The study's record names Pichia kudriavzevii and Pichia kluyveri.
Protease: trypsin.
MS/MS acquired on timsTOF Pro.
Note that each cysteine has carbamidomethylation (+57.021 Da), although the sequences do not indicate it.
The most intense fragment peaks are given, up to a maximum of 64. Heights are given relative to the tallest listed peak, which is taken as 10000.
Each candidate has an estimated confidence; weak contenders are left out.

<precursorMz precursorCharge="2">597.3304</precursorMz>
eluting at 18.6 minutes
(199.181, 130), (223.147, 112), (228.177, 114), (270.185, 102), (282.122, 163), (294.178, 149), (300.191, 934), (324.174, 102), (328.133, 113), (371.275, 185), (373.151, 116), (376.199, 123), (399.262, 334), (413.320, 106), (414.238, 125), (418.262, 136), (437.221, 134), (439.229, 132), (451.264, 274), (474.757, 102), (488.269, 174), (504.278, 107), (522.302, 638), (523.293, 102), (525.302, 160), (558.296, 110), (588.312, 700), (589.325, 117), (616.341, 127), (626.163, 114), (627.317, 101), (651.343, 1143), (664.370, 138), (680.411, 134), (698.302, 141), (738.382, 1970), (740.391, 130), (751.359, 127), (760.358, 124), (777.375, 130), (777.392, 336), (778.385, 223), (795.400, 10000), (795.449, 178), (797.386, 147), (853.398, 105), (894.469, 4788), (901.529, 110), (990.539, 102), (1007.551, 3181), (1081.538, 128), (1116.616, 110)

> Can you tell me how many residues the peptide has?
The peptide has 11 residues.

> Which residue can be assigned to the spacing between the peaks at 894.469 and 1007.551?
The difference is 113.082, which corresponds to leucine or isoleucine (L/I), residue mass 113.084.

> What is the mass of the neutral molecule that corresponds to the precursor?
The calculation (m/z − 1.00728) × 2 returns 1192.646 Da.

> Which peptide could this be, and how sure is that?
{"SVLVGSEALYR": 0.99}

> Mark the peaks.
451.26 [y3 +LYR] | 522.30 [y4 +A] | 651.34 [y5 +E] | 738.38 [y6 +S] | 795.40 [y7 +G] | 894.47 [y8 +V] | 1007.55 [y9 +L] | 504.28 [y9^2] | 300.19 [b3 +SVL] | 399.26 [b4 +V] | 777.39 [y7-H2O] | 439.23 [y8-NH3^2] | 525.30 [b6-H2O]

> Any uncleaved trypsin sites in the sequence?
No missed sites.

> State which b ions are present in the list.
b3 and b4.

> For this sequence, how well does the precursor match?
Calculated m/z: 597.3299; error: +0.9 ppm.